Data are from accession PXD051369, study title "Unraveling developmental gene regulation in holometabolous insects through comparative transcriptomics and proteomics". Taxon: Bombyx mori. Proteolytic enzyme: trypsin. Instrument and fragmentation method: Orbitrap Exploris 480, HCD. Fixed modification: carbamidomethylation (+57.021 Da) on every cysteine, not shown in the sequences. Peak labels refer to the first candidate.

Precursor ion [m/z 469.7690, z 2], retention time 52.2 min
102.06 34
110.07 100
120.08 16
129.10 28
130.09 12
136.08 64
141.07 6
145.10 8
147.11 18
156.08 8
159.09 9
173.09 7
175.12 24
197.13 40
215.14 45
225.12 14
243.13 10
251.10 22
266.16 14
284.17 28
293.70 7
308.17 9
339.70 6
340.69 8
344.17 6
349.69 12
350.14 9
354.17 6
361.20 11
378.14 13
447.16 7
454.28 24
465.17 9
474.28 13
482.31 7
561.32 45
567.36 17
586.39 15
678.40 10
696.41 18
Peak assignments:
102.06 a_1
110.07 immonium H
129.10 y_1-H2O
130.09 y_1-NH3
147.11 y_1
215.14 a_2
225.12 b_2-H2O
243.13 b_2
266.16 y_2-H2O
284.17 y_2
308.17 internal GLH
339.70 y_6-H2O++
354.17 b_3-H2O
454.28 y_4
567.36 y_5
678.40 y_6-H2O
696.41 y_6
Likeliest peptide: ELELGLHK
Conf.: 99%
Mods: none | Theoretical neutral mass: 937.5233 Da | Precursor error: +0.2 ppm | Matched intensity: 52% | Bond coverage: 5 of 7